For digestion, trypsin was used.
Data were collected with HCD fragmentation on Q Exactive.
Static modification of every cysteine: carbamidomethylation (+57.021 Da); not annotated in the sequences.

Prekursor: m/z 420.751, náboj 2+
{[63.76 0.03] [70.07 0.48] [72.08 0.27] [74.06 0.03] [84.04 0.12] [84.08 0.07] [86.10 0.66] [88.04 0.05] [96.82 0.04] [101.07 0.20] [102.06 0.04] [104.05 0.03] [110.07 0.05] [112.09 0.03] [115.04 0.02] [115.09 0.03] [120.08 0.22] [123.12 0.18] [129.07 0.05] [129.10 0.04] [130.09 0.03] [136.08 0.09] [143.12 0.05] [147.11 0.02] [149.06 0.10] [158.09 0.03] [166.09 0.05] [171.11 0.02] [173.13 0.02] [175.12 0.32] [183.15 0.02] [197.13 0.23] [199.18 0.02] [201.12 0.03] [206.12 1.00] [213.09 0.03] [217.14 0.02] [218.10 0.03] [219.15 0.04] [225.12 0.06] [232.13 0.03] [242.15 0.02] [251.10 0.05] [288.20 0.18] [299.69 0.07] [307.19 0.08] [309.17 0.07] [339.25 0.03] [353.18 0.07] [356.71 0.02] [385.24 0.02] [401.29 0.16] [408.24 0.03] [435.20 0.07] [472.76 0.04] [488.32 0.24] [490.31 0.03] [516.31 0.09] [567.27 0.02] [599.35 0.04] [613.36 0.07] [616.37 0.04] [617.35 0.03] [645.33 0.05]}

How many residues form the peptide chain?
Peptide length = 7 residues.

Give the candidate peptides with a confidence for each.
(pyro)-QIQSLIR
Reliability: very strong
Could also be: nothing close

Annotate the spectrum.
86.10  imm(L/I)
175.12  y1
488.32  y4
197.13  a2
101.07  imm(Q)
288.20  y2
401.29  y3
84.04  a1
299.69  y5-H2O++
353.18  b3
225.12  b2
599.35  y5-NH3
616.37  y5
158.09  y1-NH3
112.09  imm(R-NH3)

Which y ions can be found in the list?
y1, y2, y3, y4 and y5.

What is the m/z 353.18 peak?
The peak at m/z 353.18 belongs to b3, i.e. the first 3 residues (QIQ), charge 1+.

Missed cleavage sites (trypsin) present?
Zero missed sites.